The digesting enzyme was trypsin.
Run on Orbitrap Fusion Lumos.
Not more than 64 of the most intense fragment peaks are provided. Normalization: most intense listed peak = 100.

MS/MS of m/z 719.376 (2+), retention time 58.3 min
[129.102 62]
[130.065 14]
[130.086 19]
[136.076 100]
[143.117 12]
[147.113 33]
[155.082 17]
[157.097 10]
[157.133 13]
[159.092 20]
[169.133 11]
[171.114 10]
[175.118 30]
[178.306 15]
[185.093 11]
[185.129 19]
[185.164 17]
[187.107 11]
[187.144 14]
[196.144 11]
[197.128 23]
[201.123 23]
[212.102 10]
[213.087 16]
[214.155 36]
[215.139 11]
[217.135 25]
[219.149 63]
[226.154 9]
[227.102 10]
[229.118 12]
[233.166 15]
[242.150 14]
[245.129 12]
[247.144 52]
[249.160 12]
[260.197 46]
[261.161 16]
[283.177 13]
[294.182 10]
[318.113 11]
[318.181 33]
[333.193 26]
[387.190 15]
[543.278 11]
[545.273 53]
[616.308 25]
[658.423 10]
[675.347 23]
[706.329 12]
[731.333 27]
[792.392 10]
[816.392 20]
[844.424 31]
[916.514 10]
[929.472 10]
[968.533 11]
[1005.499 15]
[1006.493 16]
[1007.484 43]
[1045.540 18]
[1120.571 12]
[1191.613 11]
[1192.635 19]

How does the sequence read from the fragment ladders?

The 2+ precursor ion, m/z 719.376, has neutral mass 1436.737 Da.

y ions: C-terminus first, starting mass water plus a proton (19.018):
y1 147.113: +128.095 = K
y2 333.193: +186.080 = W
y4 545.273: +212.080 = a mass that would fit D + P
y5 616.308: +71.035 = A
y6 731.333: +115.025 = D
y7 844.424: +113.091 = L/I
y8 1007.484: +163.060 = Y
y9 1120.571: +113.087 = L/I
y10 1191.613: +71.042 = A
Spacing between the final y ion and MH+: 246.13 = a mass that would fit F + V

b ions: N-terminus first, starting mass one proton (1.007):
b2 247.144: +246.137 = a mass that would fit F + V
b3 318.181: +71.037 = A

Combined: {246.137}ALYLDA{212.080}WK. These steps give only the mass of each gap. I and L are not distinguished.

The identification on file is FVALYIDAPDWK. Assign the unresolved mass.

246.137: FV, 246.137 by calculation
212.080: PD, 212.080 by calculation
Whole peptide: calculated 1436.734 Da, measured 1436.737.

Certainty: 0.99
Assigned peaks:
129.102: y1-18
130.086: y1-17
136.076: Imm-Y
143.117: internal VA-28
147.113: y1
157.133: internal AL-28
159.092: Imm-W
171.114: internal VA
185.093: internal PD-28
185.129: internal AL
201.123: internal ID-28
213.087: internal PD
219.149: a2
229.118: internal ID
247.144: b2
318.181: b3
333.193: y2
545.273: y4
616.308: y5
731.333: y6
844.424: y7
1007.484: y8
1120.571: y9
1191.613: y10